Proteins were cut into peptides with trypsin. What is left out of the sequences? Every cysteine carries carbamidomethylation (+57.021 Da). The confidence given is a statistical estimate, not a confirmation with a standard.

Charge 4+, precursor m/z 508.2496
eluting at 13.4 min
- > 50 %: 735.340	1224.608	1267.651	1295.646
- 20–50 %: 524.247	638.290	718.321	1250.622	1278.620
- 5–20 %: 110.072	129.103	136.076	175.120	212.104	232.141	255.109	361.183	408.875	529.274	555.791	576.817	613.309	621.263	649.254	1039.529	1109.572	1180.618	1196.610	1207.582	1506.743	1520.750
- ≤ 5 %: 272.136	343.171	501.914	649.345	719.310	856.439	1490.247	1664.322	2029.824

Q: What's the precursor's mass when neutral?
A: (m/z − 1.00728) × 4 = 2028.969 Da.

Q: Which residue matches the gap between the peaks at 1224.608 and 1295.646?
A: That is a gap of 71.038, so it matches alanine (A) (residue mass 71.037).

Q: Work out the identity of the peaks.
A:
175.12  y1 +R
232.14  y2 +G
361.18  y3 +E
524.25  y4 +Y
638.29  y5 +N
735.34  y6 +P
272.14  b2 +DR
1039.53  b9
555.79  b10^2 +A
1224.61  b11 +N
408.88  b11^3
1295.65  b12 +A
1506.74  b14 +PN
343.17  y3-H2O
621.26  y5-NH3
718.32  y6-NH3
255.11  b2-NH3
1207.58  b11-NH3
1278.62  b12-NH3
1196.61  a11
1267.65  a12
212.10  int PN
136.08  imm Y

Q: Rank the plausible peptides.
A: DRPVKDRGDANAPNYEGR
Estimated confidence: 99%

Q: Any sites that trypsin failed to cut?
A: Yes; the enzyme missed 2, after K5 and R7.

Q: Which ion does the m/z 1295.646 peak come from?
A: Peak at m/z 1295.646, assigned b12: the first 12 residues (DRPVKDRGDANA), charge 1+.

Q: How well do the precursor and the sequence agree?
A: theoretical_mz=508.2504; error=-1.6 ppm.

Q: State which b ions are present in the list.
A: b2, b9, b10, b11, b12 and b14.